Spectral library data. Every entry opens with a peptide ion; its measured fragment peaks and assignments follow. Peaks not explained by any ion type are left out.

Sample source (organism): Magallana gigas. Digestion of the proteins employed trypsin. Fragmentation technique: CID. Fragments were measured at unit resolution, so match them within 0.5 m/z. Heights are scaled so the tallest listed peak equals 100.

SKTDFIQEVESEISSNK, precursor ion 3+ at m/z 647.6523
348.29 41 y3
435.27 88 y4
436.29 20 y4 isotope
475.47 32 b8++
524.92 68 b9++
548.27 88 y5
589.51 100 b10++
625.53 60 y11++
677.48 30 y6
692.33 49 b6
697.52 75 b12++
753.81 69 b13++
764.43 94 y7
765.45 31 y7 isotope
792.49 23 a7
797.63 99 b14++
893.48 85 y8
894.47 30 y8 isotope
949.57 25 b8
Estimated confidence: 99%

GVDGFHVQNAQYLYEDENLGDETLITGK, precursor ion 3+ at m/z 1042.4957
632.56 14 y6
715.64 13 b13++
876.64 29 y8
933.54 87 y9
934.58 53 y9 isotope
974.69 15 b17-H2O++
1097.31 100 b19++
1125.94 13 b20++
1160.67 23 y11
1289.63 18 y12
1298.36 15 b23++
1316.70 18 b12
1345.60 14 b24-H2O++
1354.98 39 b24++
1402.43 41 b25-H2O++
1404.80 16 y13
1411.11 44 b25++
1429.87 14 b13
1452.98 15 b26-H2O++
1461.99 29 b26++
1490.33 15 b27++
Estimated confidence: 99%

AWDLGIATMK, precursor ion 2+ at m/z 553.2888
230.15 9 a2
258.17 30 b2
373.18 33 b3
379.29 14 y3
450.27 22 y4
451.41 5 y4 isotope
458.30 8 a4
486.20 23 b4
525.18 6 b5-H2O
543.37 19 b5
544.33 38 p-H2O++
563.26 10 y5
620.33 59 y6
621.35 8 y6 isotope
656.32 19 b6
727.36 16 b7
733.42 29 y7
848.40 100 y8
849.36 14 y8 isotope
Estimated confidence: 99%